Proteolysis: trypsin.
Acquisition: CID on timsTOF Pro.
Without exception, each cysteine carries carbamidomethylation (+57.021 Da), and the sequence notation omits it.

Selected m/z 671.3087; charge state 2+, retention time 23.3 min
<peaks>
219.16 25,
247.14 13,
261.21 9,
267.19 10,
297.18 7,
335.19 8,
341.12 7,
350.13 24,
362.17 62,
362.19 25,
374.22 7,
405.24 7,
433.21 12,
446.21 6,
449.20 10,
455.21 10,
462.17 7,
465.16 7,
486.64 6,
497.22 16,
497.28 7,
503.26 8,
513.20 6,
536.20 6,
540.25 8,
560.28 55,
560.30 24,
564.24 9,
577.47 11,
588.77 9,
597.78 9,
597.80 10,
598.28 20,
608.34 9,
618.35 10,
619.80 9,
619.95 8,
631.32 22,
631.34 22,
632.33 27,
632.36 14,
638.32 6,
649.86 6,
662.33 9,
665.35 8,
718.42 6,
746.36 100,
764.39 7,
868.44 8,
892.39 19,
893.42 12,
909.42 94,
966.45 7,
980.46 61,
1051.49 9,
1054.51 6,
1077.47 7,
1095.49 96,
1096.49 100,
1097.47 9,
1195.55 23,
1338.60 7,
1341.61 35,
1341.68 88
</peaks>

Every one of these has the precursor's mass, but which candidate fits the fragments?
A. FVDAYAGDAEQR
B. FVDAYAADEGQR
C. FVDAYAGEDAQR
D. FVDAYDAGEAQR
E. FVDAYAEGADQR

Candidate D, FVDAYDAGEAQR. Matched fragment ions of the b and y series: 8 for A, 7 for B, 7 for C, 10 for D and 7 for E.

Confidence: 0.99
Peak annotations:
ion	m/z
b2	247.14
b3	362.17
y3	374.22
b4	433.21
y8-H2O(2+)	446.21
y8(2+)	455.21
internal DAYD	465.16
y4	503.26
y5	560.28
y11-H2O(2+)	588.77
y11(2+)	597.78
y6	631.32
y7	746.36
y8-NH3	892.39
y8	909.42
y9	980.46
y10-H2O	1077.47
y10	1095.49
y10 iso1	1096.49